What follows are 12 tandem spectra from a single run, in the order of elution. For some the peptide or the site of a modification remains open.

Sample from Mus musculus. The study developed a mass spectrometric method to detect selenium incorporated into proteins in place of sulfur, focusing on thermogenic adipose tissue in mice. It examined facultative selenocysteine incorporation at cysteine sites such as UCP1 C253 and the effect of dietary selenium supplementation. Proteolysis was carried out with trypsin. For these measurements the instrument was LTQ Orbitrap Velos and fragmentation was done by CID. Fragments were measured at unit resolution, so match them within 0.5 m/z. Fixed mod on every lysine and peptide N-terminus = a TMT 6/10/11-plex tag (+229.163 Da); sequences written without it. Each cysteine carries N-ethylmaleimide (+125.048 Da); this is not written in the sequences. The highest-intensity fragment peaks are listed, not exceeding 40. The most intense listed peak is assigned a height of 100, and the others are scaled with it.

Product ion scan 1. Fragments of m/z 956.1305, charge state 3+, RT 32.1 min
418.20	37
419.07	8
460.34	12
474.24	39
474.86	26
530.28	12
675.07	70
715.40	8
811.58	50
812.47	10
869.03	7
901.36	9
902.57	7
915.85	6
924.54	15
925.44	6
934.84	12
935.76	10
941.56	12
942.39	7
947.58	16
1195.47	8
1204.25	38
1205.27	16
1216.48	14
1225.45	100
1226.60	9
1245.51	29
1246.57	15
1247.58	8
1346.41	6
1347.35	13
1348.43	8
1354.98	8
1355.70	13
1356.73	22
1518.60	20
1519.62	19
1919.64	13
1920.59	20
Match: TEPSAWTQDTGDTNAN(deam)GKDWGR (confidence 0.90)
Calculated monoisotopic mass: 2865.3571 Da
Precursor mass error: +4.4 ppm
Taxon: Mus musculus
Peak annotations:
* 1225.45 = b19^2+
* 675.07 = y10^2+
* 811.58 = y13^2+
* 474.24 = y6^2+
* 1204.25 = y20^2+
* 418.20 = y3
* 1245.51 = b9
* 1518.60 = b12
* 1519.62 = b12 iso1
* 947.58 = y6
* 1246.57 = b9 iso1
* 1216.48 = b19-NH3^2+ or b19-H2O^2+
* 1919.64 = b16
* 460.34 = b2
* 901.36 = b6
* 715.40 = b5
* 419.07 = y3 iso1
* 869.03 = y14^2+

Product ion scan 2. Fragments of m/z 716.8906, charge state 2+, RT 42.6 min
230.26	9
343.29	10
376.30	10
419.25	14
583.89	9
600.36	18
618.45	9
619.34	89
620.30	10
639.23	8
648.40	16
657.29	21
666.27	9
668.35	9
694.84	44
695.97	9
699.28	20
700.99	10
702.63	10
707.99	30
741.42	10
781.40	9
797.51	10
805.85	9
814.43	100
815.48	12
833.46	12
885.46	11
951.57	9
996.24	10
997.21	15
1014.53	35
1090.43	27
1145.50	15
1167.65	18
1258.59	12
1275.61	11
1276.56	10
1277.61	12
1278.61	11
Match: IQEVDAQ(deam)MLR (confidence 0.99)
Calculated monoisotopic mass: 1431.7595 Da
Precursor mass error: +5.0 ppm
Taxon: Mus musculus
Peak annotations:
* 814.43 = b5
* 619.34 = y5
* 1014.53 = b7
* 707.99 = precursor-H2O^2+
* 1090.43 = y9
* 699.28 = b4
* 600.36 = b3
* 1145.50 = b8
* 419.25 = y3
* 833.46 = y7
* 1258.59 = b9
* 815.48 = b5 iso1
* 885.46 = b6
* 343.29 = b1
* 620.30 = y5 iso1

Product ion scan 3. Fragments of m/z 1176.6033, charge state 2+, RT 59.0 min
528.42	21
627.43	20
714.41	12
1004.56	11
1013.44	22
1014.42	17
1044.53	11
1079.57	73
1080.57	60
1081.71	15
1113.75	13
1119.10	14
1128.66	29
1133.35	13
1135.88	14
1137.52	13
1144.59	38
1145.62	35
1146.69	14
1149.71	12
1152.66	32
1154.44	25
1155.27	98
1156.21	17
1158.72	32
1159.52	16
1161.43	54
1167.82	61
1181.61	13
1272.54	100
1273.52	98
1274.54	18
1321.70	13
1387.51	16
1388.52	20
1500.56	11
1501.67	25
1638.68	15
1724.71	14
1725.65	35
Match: NALVSHLDGTTPVCEDIGR via the M+1 peak (confidence 0.90)
Calculated monoisotopic mass: 2350.1790 Da
Taxon: Mus musculus
Peak annotations:
* 1272.54 = y11
* 1273.52 = y11 iso1
* 1079.57 = b8
* 1080.57 = b8 iso1
* 1013.44 = y8
* 528.42 = b3
* 627.43 = b4
* 1014.42 = y8 iso1
* 1387.51 = y12
* 1724.71 = y15
* 1321.70 = b11-NH3
* 714.41 = b5
* 1500.56 = y13
* 1004.56 = y18^2+

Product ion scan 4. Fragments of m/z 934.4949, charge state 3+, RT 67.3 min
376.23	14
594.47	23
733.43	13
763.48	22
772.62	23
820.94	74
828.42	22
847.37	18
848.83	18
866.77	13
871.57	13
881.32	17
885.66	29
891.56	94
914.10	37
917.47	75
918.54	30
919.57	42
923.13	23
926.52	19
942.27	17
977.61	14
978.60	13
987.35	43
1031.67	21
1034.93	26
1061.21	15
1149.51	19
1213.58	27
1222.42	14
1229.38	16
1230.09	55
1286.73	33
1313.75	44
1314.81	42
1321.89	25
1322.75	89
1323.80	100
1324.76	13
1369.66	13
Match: LCQENQWLRDELANTQQK via the M+1 peak (confidence 0.85) or LCQENQWLRDELAN(deam)TQQK (confidence 0.10)
Calculated monoisotopic mass: 2799.4380 Da
Taxon: Mus musculus
Peak annotations for the first candidate:
* 820.94 = b10^2+
* 1230.09 = y17^2+
* 987.35 = y14^2+
* 885.66 = b11^2+
* 1213.58 = b17^2+
* 1034.93 = b14^2+
* 763.48 = b9^2+
* 828.42 = b4
* 1031.67 = y7
* 1149.51 = b16^2+
* 847.37 = y5
* 942.27 = b12^2+ or b5
* 376.23 = y1
* 977.61 = b13^2+
* 1369.66 = b8
* 733.43 = y4

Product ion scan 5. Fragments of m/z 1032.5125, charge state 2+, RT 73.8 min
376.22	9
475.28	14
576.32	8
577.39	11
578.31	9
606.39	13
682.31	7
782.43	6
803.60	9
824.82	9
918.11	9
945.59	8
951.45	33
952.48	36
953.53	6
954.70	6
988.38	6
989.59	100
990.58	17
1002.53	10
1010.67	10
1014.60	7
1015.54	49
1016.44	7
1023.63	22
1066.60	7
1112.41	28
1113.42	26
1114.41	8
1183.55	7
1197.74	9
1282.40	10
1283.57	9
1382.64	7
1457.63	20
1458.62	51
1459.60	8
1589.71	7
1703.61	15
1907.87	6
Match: MNMPYMDAVVHEIQR via the M+1 peak (confidence 0.98)
Calculated monoisotopic mass: 2062.0001 Da
Taxon: Mus musculus
Peak annotations:
* 951.45 = y8
* 1112.41 = b7
* 1457.63 = y12
* 475.28 = b2
* 606.39 = b3
* 1282.40 = b9
* 1197.74 = y10
* 1283.57 = b9 iso1
* 824.82 = b12^2+
* 1066.60 = y9
* 682.31 = y5
* 1183.55 = b8

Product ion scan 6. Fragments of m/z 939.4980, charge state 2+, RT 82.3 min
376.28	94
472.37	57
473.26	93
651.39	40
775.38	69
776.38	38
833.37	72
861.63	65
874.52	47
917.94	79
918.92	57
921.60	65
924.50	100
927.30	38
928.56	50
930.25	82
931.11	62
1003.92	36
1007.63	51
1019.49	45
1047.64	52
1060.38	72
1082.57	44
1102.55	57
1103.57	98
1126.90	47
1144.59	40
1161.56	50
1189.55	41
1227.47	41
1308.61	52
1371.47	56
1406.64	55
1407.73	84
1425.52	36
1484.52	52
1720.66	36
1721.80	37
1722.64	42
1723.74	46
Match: unknown

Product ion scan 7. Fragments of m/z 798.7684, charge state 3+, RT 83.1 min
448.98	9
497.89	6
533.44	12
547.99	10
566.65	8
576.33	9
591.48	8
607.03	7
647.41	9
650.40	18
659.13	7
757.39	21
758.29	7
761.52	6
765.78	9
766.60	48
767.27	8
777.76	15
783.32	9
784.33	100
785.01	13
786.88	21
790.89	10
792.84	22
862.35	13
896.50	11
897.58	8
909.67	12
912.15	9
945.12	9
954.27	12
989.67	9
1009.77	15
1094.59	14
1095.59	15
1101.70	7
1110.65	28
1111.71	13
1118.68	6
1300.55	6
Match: GLPVSCTAESPTPQALAAGIR via the M+1 peak (confidence 0.60) or another sequence or form (confidence 0.40)
Peak annotations:
* 650.40 = b10^2+
* 1094.59 = y11
* 862.35 = b14^2+
* 954.27 = b16^2+
* 896.50 = y9
* 547.99 = y11^2+
* 448.98 = y9^2+
* 989.67 = b17^2+
* 945.12 = b16-H2O^2+
* 591.48 = y12^2+
* 607.03 = b9^2+

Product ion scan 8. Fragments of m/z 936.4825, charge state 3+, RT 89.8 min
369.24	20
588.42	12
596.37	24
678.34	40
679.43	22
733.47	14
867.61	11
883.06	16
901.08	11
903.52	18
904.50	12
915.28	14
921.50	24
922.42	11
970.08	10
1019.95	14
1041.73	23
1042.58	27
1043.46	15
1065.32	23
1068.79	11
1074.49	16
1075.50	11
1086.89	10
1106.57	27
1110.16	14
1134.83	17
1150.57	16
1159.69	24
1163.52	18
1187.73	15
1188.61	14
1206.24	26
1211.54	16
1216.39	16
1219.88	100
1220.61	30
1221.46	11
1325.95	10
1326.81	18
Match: TFAEPGPISNNDFLCIHGGIPPR via the M+1 peak (confidence 0.80) or another sequence or form (confidence 0.20)
Peak annotations:
* 1219.88 = b20^2+
* 678.34 = b4
* 1042.58 = b8
* 596.37 = y6
* 1065.32 = y19^2+
* 369.24 = y3
* 1163.52 = b19^2+
* 1134.83 = b18^2+
* 1074.49 = y9
* 883.06 = y15^2+
* 1043.46 = b8 iso1
* 1187.73 = y10
* 1188.61 = y10 iso1
* 733.47 = y7
* 1075.50 = y9 iso1

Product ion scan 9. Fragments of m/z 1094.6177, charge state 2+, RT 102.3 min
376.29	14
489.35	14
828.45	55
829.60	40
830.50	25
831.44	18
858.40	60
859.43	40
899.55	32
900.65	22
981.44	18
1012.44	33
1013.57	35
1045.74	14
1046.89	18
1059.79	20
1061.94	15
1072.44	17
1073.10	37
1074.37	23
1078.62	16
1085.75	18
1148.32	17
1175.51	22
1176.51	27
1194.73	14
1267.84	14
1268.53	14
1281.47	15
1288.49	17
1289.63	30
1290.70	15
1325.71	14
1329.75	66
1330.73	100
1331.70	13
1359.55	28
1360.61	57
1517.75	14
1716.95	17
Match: ELCGTPGYLAPEILK via the M+1 peak (confidence 0.99)
Calculated monoisotopic mass: 2186.2063 Da
Taxon: Mus musculus
Peak annotations:
* 1329.75 = y10
* 858.40 = b5
* 828.45 = y5
* 859.43 = b5 iso1
* 1012.44 = b7
* 899.55 = y6
* 1359.55 = b10
* 900.65 = y6 iso1
* 1175.51 = b8
* 1288.49 = b9
* 489.35 = y2
* 376.29 = y1

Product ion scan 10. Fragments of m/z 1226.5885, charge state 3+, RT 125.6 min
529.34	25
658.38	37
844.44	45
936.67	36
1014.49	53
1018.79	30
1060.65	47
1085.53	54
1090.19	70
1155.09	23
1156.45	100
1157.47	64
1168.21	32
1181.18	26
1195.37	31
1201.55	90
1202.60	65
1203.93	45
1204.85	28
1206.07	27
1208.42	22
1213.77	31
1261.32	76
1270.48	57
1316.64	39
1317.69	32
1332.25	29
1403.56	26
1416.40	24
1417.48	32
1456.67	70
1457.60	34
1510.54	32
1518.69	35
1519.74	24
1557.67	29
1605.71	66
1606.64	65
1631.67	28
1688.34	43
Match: VAQTQAGEAAGGWTGQESLSDSDPEMWELLQR via the M+1 peak (confidence 0.60) or VAQTQAGEAAGGWTGQ(deam)ESLSDSDPEMWELLQR (confidence 0.20) or another sequence or form (confidence 0.20)
Peak annotations for the first candidate:
* 1156.45 = b10
* 1201.55 = y9
* 1261.32 = y22^2+
* 1456.67 = b13
* 1605.71 = y13
* 1202.60 = y9 iso1
* 1606.64 = y13 iso1
* 1157.47 = b10 iso1
* 1270.48 = b12
* 1085.53 = b9
* 1014.49 = b8
* 1060.65 = y18^2+
* 844.44 = y6
* 1203.93 = y20^2+
* 1316.64 = y10
* 658.38 = y5
* 936.67 = b17^2+
* 1518.69 = y12
* 1457.60 = b13 iso1
* 1317.69 = y10 iso1
* 1417.48 = b26^2+
* 1510.54 = b27^2+
* 1332.25 = y24^2+
* 1557.67 = b14
* 1631.67 = b29^2+
* 1403.56 = y11
* 1181.18 = b22^2+
* 529.34 = y4
* 1519.74 = y12 iso1

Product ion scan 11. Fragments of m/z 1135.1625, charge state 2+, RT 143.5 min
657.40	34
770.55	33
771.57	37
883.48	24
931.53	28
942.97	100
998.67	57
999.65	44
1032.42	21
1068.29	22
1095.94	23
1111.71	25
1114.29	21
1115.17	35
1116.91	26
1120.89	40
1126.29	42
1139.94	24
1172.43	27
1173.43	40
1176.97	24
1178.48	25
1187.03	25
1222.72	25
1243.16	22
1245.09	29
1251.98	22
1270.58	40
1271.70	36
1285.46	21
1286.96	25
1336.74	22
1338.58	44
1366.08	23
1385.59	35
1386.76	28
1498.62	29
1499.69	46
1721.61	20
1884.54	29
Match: SNLLILDFGTFQLNSK via the M+1 peak (confidence 0.55) or another sequence or form (confidence 0.45)
Peak annotations:
* 998.67 = b7
* 999.65 = b7 iso1
* 1270.58 = y9
* 1271.70 = y9 iso1
* 1385.59 = y10
* 657.40 = b4
* 770.55 = b5
* 1498.62 = y11
* 1386.76 = y10 iso1
* 883.48 = b6

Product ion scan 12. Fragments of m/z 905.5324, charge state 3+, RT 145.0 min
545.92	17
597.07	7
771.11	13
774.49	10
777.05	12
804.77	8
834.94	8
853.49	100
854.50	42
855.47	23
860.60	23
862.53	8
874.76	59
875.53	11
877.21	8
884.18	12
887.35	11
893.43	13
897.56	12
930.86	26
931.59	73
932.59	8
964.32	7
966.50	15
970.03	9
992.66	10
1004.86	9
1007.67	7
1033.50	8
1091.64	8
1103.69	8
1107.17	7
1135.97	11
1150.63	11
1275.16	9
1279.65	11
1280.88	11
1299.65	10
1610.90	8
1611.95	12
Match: TISQAAYEVSFLAHIPPLGLK via the M+1 peak (confidence 0.90)
Calculated monoisotopic mass: 2712.5620 Da
Taxon: Mus musculus
Peak annotations:
* 853.49 = y6
* 874.76 = b14^2+
* 854.50 = y6 iso1
* 930.86 = b15^2+
* 966.50 = y7
* 1279.65 = b10
* 1135.97 = y19^2+
* 992.66 = y16^2+
* 1103.69 = y8
* 1610.90 = b13
* 597.07 = b9^2+
* 964.32 = b7